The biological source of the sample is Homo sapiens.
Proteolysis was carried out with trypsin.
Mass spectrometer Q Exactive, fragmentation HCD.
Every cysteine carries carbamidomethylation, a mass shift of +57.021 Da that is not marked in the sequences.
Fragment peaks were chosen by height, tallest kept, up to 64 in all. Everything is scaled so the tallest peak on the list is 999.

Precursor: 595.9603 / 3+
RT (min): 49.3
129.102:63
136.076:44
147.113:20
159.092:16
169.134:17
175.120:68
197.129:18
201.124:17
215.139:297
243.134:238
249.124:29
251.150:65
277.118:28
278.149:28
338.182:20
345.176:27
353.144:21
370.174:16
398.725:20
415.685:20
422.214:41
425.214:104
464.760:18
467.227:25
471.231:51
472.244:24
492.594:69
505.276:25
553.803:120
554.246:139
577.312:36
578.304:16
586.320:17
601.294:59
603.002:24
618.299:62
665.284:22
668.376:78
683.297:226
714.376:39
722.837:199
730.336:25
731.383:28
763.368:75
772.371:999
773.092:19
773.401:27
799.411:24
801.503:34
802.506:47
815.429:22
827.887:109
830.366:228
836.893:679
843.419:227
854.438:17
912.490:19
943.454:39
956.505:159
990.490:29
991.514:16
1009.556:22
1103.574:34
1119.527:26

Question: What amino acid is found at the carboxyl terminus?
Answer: It is arginine (R).

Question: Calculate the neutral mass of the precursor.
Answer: It comes to 1784.859 Da, via (m/z − 1.00728) × 3.

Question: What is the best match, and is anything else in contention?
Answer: IEVSREEIFEESYR
Probability correct: 99%

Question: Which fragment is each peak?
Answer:
136.076  Y immonium
175.120  y1
215.139  a2
243.134  b2
249.124  internal-FE-CO
277.118  internal-FE
338.182  y2
415.685  y6++
422.214  b7++
425.214  y3
665.284  y5-H2O
683.297  y5
714.376  b6
722.837  y11++
763.368  y12-H2O++
772.371  y12++
815.429  a7
827.887  y13-H2O++
830.366  y6
836.893  y13++
843.419  b7
943.454  y7
956.505  b8
1103.574  b9

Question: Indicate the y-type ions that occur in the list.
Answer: y1, y2, y3, y5, y6, y7, y11, y12 and y13.